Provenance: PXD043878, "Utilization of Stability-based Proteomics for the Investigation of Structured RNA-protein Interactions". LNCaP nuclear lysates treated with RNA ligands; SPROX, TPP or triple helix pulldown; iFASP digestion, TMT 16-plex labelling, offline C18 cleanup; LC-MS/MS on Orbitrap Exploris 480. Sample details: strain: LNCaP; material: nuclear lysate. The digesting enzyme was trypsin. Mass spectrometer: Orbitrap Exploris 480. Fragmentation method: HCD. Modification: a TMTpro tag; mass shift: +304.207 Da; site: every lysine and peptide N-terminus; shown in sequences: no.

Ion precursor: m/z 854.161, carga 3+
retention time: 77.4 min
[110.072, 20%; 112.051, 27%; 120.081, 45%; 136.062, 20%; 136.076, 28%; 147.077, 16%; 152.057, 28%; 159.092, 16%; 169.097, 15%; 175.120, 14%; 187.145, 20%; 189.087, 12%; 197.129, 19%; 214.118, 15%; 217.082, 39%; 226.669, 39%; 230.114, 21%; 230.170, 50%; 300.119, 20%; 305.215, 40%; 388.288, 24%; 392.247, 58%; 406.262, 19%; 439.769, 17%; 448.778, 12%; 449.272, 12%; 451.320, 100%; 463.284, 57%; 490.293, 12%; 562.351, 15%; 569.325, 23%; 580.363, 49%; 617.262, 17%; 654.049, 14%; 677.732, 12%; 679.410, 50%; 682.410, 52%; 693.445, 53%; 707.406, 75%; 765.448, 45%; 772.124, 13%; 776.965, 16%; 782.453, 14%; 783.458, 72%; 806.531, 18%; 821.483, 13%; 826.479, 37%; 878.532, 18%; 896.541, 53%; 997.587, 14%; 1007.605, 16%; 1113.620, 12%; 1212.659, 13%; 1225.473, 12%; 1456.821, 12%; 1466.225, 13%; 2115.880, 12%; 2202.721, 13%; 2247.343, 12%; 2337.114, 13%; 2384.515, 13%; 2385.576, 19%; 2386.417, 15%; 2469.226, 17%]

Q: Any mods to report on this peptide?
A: No modification to report.

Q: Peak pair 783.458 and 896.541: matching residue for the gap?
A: gap=113.083; residue=leucine or isoleucine (L/I); residue mass=113.084

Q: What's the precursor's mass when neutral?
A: Subtract 1.00728 from the m/z and multiply the result by 3: 2559.461 Da.

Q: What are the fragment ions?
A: {"y1": 451.32, "y2": 580.36, "y3": 693.45, "y4": 806.53, "y6": 1007.61, "y11²⁺": 782.45, "b1": 406.26, "b2": 569.33, "b3": 682.41, "b4": 783.46, "b5": 896.54, "b6": 997.59, "y2-H2O": 562.35, "b4-H2O": 765.45, "b5-H2O": 878.53, "imm. Y": 136.08, "whole tag": 305.22}

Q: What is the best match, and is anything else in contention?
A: TYLTITDTQLVNSLLEK [0.99]

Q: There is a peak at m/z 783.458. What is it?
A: m/z 783.458: b4, the first 4 residues (TYLT), charge 1+.

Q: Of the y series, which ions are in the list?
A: y1, y2, y3, y4, y6 and y11.

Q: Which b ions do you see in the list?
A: b1, b2, b3, b4, b5 and b6.